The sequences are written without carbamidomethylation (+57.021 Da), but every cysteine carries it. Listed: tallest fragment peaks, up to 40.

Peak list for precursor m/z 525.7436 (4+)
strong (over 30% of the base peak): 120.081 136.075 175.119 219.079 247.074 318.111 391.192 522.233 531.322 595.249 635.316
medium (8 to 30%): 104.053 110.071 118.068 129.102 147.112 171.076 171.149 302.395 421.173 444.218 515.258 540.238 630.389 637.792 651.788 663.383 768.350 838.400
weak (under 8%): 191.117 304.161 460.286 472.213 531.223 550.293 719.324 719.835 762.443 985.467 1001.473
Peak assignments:
y1 +R	175.119
y2 +E	304.161
y3 +S	391.192
y4 +M	522.233
y5 +I	635.316
b2 +DM	247.074
b3 +A	318.111
b9^2	531.223
b10^2 +Q	595.249
b11^2 +L	651.788
a2	219.079
immonium M	104.053
immonium H	110.071
immonium F	120.081
immonium Y	136.075
Sequences that fit:
#1 DMAFSKDHEQLYIMSER | 0.99
Elemental formula: C90H138N24O30S2 | Precursor mass error: +0.0 ppm | Bond coverage: 10 of 16 | Order not fixed by the main ion series: D1-M2, F4-E9

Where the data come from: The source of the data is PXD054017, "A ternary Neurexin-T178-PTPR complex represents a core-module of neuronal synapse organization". Species listed for the study: Mus musculus and Rattus norvegicus. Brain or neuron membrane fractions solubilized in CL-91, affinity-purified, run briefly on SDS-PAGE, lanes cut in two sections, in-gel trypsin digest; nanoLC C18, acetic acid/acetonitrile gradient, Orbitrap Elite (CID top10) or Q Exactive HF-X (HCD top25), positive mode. Recorded for this sample: material: brain membrane fraction; treatment: none (input membranes); method: Q Exactive HF-X, HCD top25. The protease used was trypsin. Fragmentation | HCD.